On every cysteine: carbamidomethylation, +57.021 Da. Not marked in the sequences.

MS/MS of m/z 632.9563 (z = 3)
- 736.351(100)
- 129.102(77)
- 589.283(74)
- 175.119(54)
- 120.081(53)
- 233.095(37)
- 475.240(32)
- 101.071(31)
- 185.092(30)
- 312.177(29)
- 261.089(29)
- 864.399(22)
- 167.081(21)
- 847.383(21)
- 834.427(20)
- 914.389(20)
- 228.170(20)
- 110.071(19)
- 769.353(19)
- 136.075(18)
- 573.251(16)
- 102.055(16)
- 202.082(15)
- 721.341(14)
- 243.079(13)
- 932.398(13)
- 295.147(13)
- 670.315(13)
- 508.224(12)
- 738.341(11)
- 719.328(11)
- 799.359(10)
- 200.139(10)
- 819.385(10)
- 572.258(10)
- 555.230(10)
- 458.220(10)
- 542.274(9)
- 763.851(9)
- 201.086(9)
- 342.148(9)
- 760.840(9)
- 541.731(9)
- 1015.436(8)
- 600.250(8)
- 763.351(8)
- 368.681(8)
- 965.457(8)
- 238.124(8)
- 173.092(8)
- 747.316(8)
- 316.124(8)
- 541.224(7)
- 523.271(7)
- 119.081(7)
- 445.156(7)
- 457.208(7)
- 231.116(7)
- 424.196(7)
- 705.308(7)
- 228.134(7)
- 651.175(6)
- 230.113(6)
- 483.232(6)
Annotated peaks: {"175.119": "y1", "312.177": "y2", "475.240": "y3", "238.124": "y3^2", "589.283": "y4", "295.147": "y4^2", "736.351": "y5", "368.681": "y5^2", "965.457": "y7", "483.232": "y7^2", "705.308": "y11^2", "769.353": "y12^2", "261.089": "b2", "932.398": "b8", "572.258": "y4-NH3", "719.328": "y5-NH3", "847.383": "y6-NH3", "424.196": "y6-NH3^2", "760.840": "y12-NH3^2", "243.079": "b2-H2O", "342.148": "b3-H2O", "670.315": "b6-H2O", "799.359": "b7-H2O", "914.389": "b8-H2O", "1015.436": "b9-H2O", "508.224": "b9-H2O^2", "102.055": "a1", "233.095": "a2", "173.092": "int. AE-CO", "200.139": "int. KA", "201.086": "int. AE", "228.170": "int. VK", "230.113": "int. TQ", "231.116": "int. MV", "445.156": "int. AEED", "458.220": "int. KAEE", "101.071": "imm Q", "110.071": "imm H", "120.081": "imm F", "136.075": "imm Y"}
Candidates:
1. EMVKAEEDTQFNYHR [0.99]
Mods: none
Molecular formula: C81H121N23O28S
Monoisotopic mass: 1895.8472 Da
Precursor mass error: -0.1 ppm
Bond coverage: 9 of 14
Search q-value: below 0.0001
From protein: Structural maintenance of chromosomes protein 1A (SMC1A, Q14683)
Residues: 174-188
Measured neutral mass: 1895.847 Da
Residues the ladder does not order: E1-M2, A5-D8, T9-Q10

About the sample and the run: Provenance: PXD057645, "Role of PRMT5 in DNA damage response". The biological source of the sample is Homo sapiens. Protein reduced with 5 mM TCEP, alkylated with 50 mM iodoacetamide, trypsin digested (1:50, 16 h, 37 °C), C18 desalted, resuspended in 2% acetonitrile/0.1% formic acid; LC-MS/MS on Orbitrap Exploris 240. Recorded for this sample: treatment: untreated. Digestion of the proteins employed trypsin. Acquisition: HCD on Orbitrap Exploris 240.